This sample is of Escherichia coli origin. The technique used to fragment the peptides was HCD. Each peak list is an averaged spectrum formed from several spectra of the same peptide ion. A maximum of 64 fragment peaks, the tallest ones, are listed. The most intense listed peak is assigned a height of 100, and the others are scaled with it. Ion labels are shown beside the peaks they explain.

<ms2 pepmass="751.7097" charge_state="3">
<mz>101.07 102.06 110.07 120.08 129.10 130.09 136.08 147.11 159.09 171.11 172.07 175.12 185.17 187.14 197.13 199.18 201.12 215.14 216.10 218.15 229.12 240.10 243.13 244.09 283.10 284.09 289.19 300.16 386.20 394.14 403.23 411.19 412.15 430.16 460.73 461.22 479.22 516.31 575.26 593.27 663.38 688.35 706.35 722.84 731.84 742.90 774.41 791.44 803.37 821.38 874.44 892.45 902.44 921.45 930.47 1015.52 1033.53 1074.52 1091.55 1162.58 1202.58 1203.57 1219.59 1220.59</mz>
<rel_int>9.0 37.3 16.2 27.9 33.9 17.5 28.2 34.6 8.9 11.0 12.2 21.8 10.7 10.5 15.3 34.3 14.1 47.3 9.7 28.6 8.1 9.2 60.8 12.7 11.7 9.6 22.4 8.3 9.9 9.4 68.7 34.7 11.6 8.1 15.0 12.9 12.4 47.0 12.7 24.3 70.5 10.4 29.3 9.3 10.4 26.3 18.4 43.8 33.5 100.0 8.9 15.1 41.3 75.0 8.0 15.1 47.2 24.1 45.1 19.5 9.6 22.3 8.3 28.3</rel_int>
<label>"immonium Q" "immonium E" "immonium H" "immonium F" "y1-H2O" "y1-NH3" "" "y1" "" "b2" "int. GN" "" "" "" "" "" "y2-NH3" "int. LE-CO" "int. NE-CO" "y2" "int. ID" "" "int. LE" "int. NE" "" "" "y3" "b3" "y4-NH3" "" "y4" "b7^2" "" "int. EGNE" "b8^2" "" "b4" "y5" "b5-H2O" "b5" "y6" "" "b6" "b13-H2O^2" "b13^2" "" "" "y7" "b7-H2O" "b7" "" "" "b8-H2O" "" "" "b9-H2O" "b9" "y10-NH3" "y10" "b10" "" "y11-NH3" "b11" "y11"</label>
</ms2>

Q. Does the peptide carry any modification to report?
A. Modified: yes (acetylation on H4).

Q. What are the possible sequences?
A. {"LGEH[+42.0106]NIDVLEGNEQFINAAK": "99%"}

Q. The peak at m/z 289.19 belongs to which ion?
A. Ion: y3. m/z: 289.19. Corresponds to the last 3 residues (AAK), charge 1+.

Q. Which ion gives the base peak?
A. The annotation at m/z 821.38 is b7, which stands for the first 7 residues (LGEHNID), charge 1+.

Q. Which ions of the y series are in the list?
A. y1, y2, y3, y4, y5, y6, y7, y10 and y11.